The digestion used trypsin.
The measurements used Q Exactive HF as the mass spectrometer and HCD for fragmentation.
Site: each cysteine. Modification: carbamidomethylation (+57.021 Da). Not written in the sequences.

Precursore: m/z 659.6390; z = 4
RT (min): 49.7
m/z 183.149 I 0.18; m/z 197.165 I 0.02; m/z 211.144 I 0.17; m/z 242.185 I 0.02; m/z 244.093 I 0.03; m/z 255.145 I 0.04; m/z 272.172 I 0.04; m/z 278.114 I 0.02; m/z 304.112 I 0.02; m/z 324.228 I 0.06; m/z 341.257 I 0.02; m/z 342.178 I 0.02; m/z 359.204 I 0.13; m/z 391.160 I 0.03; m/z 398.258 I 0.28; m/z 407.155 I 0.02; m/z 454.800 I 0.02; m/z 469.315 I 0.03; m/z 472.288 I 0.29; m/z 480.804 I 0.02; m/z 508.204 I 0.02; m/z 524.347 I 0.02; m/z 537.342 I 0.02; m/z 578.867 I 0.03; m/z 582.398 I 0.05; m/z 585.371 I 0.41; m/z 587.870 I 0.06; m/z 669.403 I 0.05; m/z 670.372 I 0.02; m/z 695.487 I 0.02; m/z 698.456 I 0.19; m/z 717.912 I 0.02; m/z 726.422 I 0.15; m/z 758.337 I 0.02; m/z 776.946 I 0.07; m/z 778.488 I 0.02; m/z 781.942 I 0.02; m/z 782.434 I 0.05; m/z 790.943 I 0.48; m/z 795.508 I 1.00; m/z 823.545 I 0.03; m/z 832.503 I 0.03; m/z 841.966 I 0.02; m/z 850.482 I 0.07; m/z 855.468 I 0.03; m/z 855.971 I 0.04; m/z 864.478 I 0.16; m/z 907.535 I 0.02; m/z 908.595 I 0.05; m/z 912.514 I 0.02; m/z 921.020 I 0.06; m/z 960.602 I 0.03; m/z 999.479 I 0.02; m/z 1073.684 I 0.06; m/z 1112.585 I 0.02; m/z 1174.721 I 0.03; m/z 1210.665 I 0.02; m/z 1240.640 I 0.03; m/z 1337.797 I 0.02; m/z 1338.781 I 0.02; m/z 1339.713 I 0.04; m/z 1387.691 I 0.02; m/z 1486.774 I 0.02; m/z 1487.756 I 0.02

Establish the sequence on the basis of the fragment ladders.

The 4+ precursor at m/z 659.6390 corresponds to a neutral mass of 2634.527 Da.

The y-ion series, read from the C-terminus, with a start of 19.018 (water plus a proton):
y2 272.172: +253.154 = a gap that may be P + R (this step gives no order)
y3 359.204: +87.032 = S
y4 472.288: +113.084 = L/I
y5 585.371: +113.083 = L/I
y6 698.456: +113.085 = L/I
y7 795.508: +97.052 = P
y8 908.595: +113.087 = L/I
How far from the last y ion to MH+? 1726.94 = an unresolved gap

b series read N-terminus first; origin at a proton (1.007):
b2 242.185: +241.178 = a gap that may be K + L/I (this step gives no order)
b3 341.257: +99.072 = V
b ion 469.315: +128.058 = a gap that may be Q, or A + G (this step gives no order)
b ion 582.398: +113.083 = L/I
b ion 695.487: +113.089 = L/I
b ion 823.545: +128.058 = Q
b ion 960.602: +137.057 = H
b ion 1073.684: +113.082 = L/I
b ion 1174.721: +101.037 = T
b ion 1337.797: +163.076 = Y

The complement of y 908.595 lies 390.15 from b 1337.797: an unresolved gap

Combined: [241.178 Da]V[128.058 Da]LLQHLTY[390.15 Da]LPLLLS[253.154 Da]. These steps give only the mass of each gap. I and L are not distinguished.

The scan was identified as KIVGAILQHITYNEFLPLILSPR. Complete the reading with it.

KI accounts for the 241.178 gap (calc. 241.179).
GA accounts for the 128.058 gap (calc. 128.059).
NEF accounts for the 390.15 gap (calc. 390.154).
PR accounts for the 253.154 gap (calc. 253.154).
Peptide mass: 2634.526 Da (calculated).

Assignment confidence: 99%
Interpreted peaks:
mz,ion
272.172,y2+
359.204,y3+
472.288,y4+
585.371,y5+
698.456,y6+
795.508,y7+
398.258,y7++
908.595,y8+
454.800,y8++
242.185,b2+
341.257,b3+
469.315,b5+
582.398,b6+
695.487,b7+
823.545,b8+
960.602,b9+
480.804,b9++
1073.684,b10+
537.342,b10++
1174.721,b11+
587.870,b11++
1337.797,b12+
669.403,b12++
726.422,b13++
790.943,b14++
864.478,b15++
921.020,b16++
255.145,y2-NH3+
342.178,y3-NH3+
778.488,y7-NH3+
324.228,b3-NH3+
578.867,b11-H2O++
717.912,b13-NH3++
782.434,b14-NH3++
855.468,b15-H2O++
855.971,b15-NH3++
912.514,b16-NH3++
183.149,LP-CO internal
211.144,LP internal
244.093,NE internal
278.114,YN internal
391.160,NEF internal
407.155,YNE internal
508.204,TYNE internal
524.347,PLILS internal